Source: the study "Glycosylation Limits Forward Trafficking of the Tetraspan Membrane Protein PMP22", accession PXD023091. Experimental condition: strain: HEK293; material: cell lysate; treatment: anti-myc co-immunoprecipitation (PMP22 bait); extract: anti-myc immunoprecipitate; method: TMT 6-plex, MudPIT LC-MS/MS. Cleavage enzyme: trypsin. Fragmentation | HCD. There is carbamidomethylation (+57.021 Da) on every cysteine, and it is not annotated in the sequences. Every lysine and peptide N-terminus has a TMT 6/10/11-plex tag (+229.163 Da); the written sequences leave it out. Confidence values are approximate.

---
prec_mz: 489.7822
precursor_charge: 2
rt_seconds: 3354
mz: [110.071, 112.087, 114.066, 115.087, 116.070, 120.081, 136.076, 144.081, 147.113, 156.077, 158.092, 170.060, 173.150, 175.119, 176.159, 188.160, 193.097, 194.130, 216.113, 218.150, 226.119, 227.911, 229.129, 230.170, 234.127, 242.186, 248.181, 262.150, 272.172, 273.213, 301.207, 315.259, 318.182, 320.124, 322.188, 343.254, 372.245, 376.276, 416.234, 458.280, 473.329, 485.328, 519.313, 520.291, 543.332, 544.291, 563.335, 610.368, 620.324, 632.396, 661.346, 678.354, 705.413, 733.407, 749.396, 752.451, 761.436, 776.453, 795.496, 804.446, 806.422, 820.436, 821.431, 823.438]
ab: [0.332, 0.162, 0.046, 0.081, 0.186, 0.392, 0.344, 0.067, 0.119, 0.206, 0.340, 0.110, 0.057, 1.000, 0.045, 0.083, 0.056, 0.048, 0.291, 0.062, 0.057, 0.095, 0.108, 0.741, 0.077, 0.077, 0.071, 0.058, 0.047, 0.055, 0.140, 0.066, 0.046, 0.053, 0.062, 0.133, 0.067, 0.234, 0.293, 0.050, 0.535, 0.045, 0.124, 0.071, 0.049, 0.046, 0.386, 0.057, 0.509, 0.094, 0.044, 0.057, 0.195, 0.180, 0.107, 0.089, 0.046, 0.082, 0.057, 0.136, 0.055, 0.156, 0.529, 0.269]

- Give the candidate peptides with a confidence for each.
  ADFGLAR [95%]

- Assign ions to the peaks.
  immonium R-NH3 at 112.087, immonium F at 120.081, y1-NH3 at 158.092, y1 at 175.119, y2-NH3 at 229.129, cleaved tag at 230.170, a1 at 273.213, b1 at 301.207, int. FGL at 318.182, int. DFG at 320.124, b2 at 416.234, y5 at 563.335, b4 at 620.324, y6 at 678.354, a5 at 705.413, b5 at 733.407, a6 at 776.453, b6 at 804.446

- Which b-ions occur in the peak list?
  b1, b2, b4, b5 and b6.

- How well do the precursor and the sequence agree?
  The calculated m/z comes out at 489.7821, for an error of +0.1 ppm.

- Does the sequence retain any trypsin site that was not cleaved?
  The peptide contains none.

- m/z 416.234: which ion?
  m/z 416.234: b2, the first 2 residues (AD), charge 1+.